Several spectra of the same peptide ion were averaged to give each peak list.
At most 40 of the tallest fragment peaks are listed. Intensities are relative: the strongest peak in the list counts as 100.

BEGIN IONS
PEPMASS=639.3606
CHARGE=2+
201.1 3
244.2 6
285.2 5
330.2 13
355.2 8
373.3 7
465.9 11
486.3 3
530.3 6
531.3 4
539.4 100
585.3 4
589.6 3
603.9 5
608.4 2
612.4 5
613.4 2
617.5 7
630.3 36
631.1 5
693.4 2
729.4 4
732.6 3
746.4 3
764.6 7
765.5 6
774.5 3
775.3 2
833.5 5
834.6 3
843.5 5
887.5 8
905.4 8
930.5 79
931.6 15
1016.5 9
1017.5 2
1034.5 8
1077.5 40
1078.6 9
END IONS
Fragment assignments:
y9++ 539.4
y8+ 930.5
y9+ 1077.5
precursor-H2O++ 630.3
y8+ 13C 931.6
b3-H2O+ 330.2
y8++ 465.9
y9+ 13C 1078.6
b9-H2O+ 1016.5
y3-H2O+ 355.2
b9+ 1034.5
b8+ 905.4
b8-H2O+ 887.5
y3+ 373.3
y2+ 244.2
y7+ 833.5
y5+ 585.3
y4+ 486.3
y6+ 732.6
b2+ 201.1
y7+ 13C 834.6
b7-H2O+ 774.5
b6+ 693.4
b9-H2O+ 13C 1017.5
Candidates:
#1 VTFPTFVLEPK (prob. 99%)
Mods: none | Matched intensity: 85% | Backbone bonds with an ion: 8 of 10 | Species: Schizosaccharomyces pombe

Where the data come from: Sample: Schizosaccharomyces pombe. Fragmentation was done with CID. Fragment masses are of low resolution, good to about 0.5 m/z.